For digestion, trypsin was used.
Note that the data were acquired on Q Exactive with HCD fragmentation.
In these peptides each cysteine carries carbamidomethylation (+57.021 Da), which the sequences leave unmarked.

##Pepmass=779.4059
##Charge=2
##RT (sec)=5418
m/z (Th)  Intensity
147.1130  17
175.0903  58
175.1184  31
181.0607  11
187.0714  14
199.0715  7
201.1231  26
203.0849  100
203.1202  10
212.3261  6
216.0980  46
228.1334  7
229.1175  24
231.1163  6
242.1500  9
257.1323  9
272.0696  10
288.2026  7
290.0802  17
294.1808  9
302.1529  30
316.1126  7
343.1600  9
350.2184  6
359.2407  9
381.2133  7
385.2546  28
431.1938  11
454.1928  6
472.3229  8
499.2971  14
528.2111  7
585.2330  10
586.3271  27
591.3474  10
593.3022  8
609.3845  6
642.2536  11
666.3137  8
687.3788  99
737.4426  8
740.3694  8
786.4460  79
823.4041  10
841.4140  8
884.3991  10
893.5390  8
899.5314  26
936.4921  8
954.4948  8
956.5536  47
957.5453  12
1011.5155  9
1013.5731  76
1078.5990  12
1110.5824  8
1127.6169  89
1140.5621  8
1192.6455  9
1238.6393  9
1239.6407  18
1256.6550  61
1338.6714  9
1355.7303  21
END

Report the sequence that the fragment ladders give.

For the precursor at m/z 779.4059 in charge state 2+, the neutral mass is 1556.797 Da.

y series, C-terminal end first, starting from the mass of water plus a proton (19.018):
y1 175.1184: +156.1006 = R
y2 288.2026: +113.0842 = L/I
y3 385.2546: +97.0520 = P
y4 499.2971: +114.0425 = N
y5 586.3271: +87.0300 = S
y6 687.3788: +101.0517 = T
y7 786.4460: +99.0672 = V
y8 899.5314: +113.0854 = L/I
y9 956.5536: +57.0222 = G
y10 1013.5731: +57.0195 = G
y11 1127.6169: +114.0438 = N
y12 1256.6550: +129.0381 = E
y13 1355.7303: +99.0753 = V
Difference between MH+ and the last y ion: 202.07 = perhaps A + M, or D + S (order unknown)

In the b series, reading runs from the N-terminus and begins at a proton (1.007):
b2 203.0849: +202.0776 = perhaps A + M, or D + S, or T + T (order unknown)
b3 302.1529: +99.0680 = V
b4 431.1938: +129.0409 = E

What the steps support is <gap 202.0776>VENGGLVTSNPLR; they leave the rest open. L stands for leucine or isoleucine, which have the same mass.

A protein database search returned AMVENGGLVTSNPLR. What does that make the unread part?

202.0776: AM, 202.078 by calculation
Calculated mass 1556.798 Da; observed 1556.797 Da.

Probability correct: 0.99
Peak identities: {"175.09": "a2+", "175.12": "y1+", "201.12": "internal-VT", "203.08": "b2+", "203.12": "internal-MV-CO", "228.13": "internal-GGL", "229.12": "internal-VE", "231.12": "internal-MV", "288.20": "y2+", "302.15": "b3+", "343.16": "internal-VEN", "385.25": "y3+", "431.19": "b4+", "499.30": "y4+", "528.21": "b5-NH3+", "585.23": "b6-NH3+", "586.33": "y5+", "642.25": "b7-NH3+", "687.38": "y6+", "786.45": "y7+", "899.53": "y8+", "956.55": "y9+", "1013.57": "y10+", "1110.58": "y11-NH3+", "1127.62": "y11+", "1238.64": "y12-H2O+", "1239.64": "y12-NH3+", "1256.66": "y12+", "1355.73": "y13+"}